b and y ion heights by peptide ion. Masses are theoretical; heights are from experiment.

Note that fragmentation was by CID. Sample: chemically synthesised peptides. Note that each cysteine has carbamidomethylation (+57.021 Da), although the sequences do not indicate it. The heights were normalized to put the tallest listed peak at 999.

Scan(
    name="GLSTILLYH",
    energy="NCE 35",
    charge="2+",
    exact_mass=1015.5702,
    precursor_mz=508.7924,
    masses=np.array([156.077,171.113,258.145,273.158,319.140,329.700,359.193,380.224,423.740,432.224,472.277,480.282,545.308,585.361,658.392,698.445,759.440,846.472,861.508]),
    heights=np.array([19,67,44,1,239,2,36,2,129,361,481,3,999,244,171,180,113,347,36]),
    annotation=["y1","b2","b3","y4^2","y2","y5^2","b4","y6^2","y7^2","y3","b5","y8^2","y4","b6","y5","b7","y6","y7","b8"]
)

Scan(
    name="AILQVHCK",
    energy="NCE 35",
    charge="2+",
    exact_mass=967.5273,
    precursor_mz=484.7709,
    masses=np.array([147.113,185.128,272.139,298.213,307.143,336.168,392.710,426.271,444.202,449.252,525.340,543.271,662.398,671.329,784.413,822.429,897.497]),
    heights=np.array([12,159,11,94,299,11,999,77,263,121,77,296,266,362,616,68,2]),
    annotation=["y1","b2","y4^2","b3","y2","y5^2","y6^2","b4","y3","y7^2","b5","y4","b6","y5","y6","b7","y7"]
)

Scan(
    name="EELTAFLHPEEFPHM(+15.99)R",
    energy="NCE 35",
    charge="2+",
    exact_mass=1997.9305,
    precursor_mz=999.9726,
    masses=np.array([322.154,372.177,459.213,471.240,473.224,529.740,544.261,556.266,584.288,598.269,691.330,703.334,722.343,728.346,763.864,804.414,814.388,832.377,839.399,870.930,912.917,935.451,941.473,961.420,1038.526,1058.472,1167.568,1195.531,1296.611,1308.615,1443.679,1455.684,1526.721,1540.732,1627.769,1677.791,1740.853,1824.826,1869.895]),
    heights=np.array([6,20,8,4,6,11,44,106,3,25,67,157,5,46,55,82,78,70,67,130,4,70,632,62,11,999,46,443,136,125,124,57,14,7,6,10,1,13,1]),
    annotation=["y2","b3","y3","b8^2","b4","y8^2","b5","y4","b10^2","y9^2","b6","y5","b12^2","y11^2","y12^2","b7","y13^2","y6","b14^2","y14^2","b15^2","y15^2","b8","y7","b9","y8","b10","y9","b11","y10","b12","y11","y12","b13","y13","b14","y14","b15","y15"]
)

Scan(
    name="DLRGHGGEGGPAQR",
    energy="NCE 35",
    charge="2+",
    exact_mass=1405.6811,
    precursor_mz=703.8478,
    masses=np.array([229.118,303.178,347.175,357.680,374.215,385.219,386.191,440.207,442.241,468.718,471.267,483.231,511.742,517.244,528.289,552.763,579.300,585.310,589.792,616.792,636.321,646.334,693.343,714.353,771.374,822.385,828.396,879.407,936.428,965.455,1022.476,1033.481,1104.518,1178.577,1232.577]),
    heights=np.array([1,1,1,2,1,11,2,1,3,7,5,10,6,5,6,11,9,81,25,18,6,999,12,3,6,62,25,8,11,16,55,1,5,1,22]),
    annotation=["b2","y2","b7^2","y7^2","y3","b3","y8^2","b9^2","b4","b10^2","y4","y10^2","y11^2","b11^2","y5","b12^2","b5","y6","y12^2","b13^2","b6","y13^2","b7","y7","y8","b8","y9","b9","b10","y10","y11","b11","b12","y12","b13"]
)